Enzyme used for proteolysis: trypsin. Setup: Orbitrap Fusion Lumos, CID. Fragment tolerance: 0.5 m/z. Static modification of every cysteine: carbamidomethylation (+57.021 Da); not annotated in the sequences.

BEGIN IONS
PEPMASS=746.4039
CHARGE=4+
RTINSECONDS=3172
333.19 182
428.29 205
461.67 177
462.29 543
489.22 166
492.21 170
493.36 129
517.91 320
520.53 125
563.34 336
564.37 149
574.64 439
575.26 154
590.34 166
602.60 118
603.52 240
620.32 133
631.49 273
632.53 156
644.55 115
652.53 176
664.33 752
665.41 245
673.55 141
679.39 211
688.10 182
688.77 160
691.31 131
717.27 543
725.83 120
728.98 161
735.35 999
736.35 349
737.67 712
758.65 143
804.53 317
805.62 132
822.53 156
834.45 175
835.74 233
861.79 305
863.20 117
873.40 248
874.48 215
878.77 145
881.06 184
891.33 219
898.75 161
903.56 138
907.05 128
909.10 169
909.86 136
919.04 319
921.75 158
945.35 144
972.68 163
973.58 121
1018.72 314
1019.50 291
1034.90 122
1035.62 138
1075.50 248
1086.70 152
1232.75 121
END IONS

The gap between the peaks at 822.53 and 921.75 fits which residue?
Between the peaks lies a gap of 99.22, matching valine (V), for which the residue mass is 99.07.

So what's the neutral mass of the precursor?
(m/z − 1.00728) × 4 = 2981.586 Da.

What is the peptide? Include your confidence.
VAERPAVVVLIGGTDDKPAM(ox)IVATTESAR
Chance of being right: 99%

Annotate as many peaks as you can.
735.35 y7 | 664.33 y6 | 462.29 y4 | 717.27 b21(3+) | 736.35 y7+i | 563.34 y5 | 517.91 b10(2+) | 804.53 b8-H2O | 1018.72 b20(2+) | 861.79 y16(2+) | 631.49 b13(2+) | 1075.50 b21(2+) | 665.41 y6+i | 333.19 y3 | 834.45 y8 | 921.75 b9 | 822.53 b8 | 564.37 y5+i | 945.35 b19(2+) | 903.56 b9-H2O | 805.62 b8-H2O+i

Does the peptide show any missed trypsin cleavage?
No, none.